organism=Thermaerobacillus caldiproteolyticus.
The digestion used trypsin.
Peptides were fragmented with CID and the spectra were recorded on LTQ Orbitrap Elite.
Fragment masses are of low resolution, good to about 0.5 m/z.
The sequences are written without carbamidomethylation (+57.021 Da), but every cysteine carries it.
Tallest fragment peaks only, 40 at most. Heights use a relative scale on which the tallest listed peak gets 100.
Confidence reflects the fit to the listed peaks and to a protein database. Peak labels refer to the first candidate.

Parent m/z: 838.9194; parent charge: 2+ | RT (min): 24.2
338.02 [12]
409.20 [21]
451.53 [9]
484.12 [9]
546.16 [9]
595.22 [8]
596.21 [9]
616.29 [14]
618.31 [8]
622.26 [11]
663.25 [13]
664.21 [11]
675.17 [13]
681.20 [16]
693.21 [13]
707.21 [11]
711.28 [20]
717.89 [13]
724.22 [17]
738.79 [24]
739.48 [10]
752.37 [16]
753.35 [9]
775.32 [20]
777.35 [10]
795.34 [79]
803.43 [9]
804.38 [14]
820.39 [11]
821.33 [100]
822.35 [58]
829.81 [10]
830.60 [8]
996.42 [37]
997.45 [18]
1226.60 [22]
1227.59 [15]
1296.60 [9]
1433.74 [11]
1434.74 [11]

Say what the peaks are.
996.42 = y8; 738.79 = y12++; 1226.60 = y10; 997.45 = y8 isotope; 681.20 = b6; 752.37 = y6; 1227.59 = y10 isotope; 663.25 = b6-H2O; 338.02 = b3; 1433.74 = b12; 1434.74 = b12 isotope; 829.81 = parent-H2O++; 1296.60 = b11; 803.43 = y13++; 753.35 = y6 isotope

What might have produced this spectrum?
AEHITEPFPHHHPK
Confidence: 0.99

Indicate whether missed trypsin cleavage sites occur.
None.

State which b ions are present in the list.
b3, b6, b11 and b12.